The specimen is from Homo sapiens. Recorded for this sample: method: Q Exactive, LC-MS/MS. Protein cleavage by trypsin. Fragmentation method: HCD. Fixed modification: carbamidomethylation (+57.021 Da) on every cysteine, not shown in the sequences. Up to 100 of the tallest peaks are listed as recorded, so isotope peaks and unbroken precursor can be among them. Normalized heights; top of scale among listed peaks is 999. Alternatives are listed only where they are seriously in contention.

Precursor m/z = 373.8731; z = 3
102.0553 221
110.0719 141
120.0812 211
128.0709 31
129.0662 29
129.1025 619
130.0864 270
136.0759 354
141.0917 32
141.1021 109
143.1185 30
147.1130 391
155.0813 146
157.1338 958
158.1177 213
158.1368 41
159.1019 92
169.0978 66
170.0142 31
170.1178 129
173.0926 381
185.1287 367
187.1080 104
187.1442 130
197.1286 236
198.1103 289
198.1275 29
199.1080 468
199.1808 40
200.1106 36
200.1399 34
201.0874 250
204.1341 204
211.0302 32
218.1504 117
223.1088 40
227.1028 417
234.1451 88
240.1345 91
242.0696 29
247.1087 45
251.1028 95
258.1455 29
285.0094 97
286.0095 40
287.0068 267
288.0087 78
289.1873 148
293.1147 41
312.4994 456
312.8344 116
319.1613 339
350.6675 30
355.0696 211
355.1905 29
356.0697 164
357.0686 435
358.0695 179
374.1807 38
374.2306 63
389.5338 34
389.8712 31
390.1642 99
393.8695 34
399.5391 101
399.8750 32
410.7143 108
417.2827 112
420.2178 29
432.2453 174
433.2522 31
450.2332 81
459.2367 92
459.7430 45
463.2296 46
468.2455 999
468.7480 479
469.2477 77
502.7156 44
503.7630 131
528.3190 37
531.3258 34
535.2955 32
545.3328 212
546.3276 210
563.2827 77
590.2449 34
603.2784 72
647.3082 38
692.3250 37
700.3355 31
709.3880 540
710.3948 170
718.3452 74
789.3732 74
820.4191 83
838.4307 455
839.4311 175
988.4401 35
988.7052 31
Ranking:
1) LAPEYEKAAK - 0.99
Precursor mass error: +0.3 ppm
Matched intensity: 51%
Bond coverage: 9 of 9
Protein: Protein disulfide-isomerase A4 (PDIA4, P13667)
Taxon: Homo sapiens
Explained peaks:
ion	m/z
y1 +K	147.1130
y2 +A	218.1504
y3 +A	289.1873
y4 +K	417.2827
y5 +E	546.3276
y6 +Y	709.3880
y7 +E	838.4307
y8++ +P	468.2455
y8+++	312.4994
y9++ +A	503.7630
b2 +LA	185.1287
y1-H2O	129.1025
y1-NH3	130.0864
y2-H2O	200.1399
y5-H2O	528.3190
y7-H2O	820.4191
y7-H2O++	410.7143
y8-H2O++	459.2367
a2	157.1338
int. PEY	390.1642
int. PEYEK	647.3082
int. PEYEKA	718.3452
Imm-E	102.0553
Imm-Y	136.0759
a2 iso1	158.1368
y8+++ iso1	312.8344
y8-H2O++ iso1	459.7430
y8++ iso1	468.7480
y8++ iso2	469.2477
y6 iso1	710.3948
y7 iso1	839.4311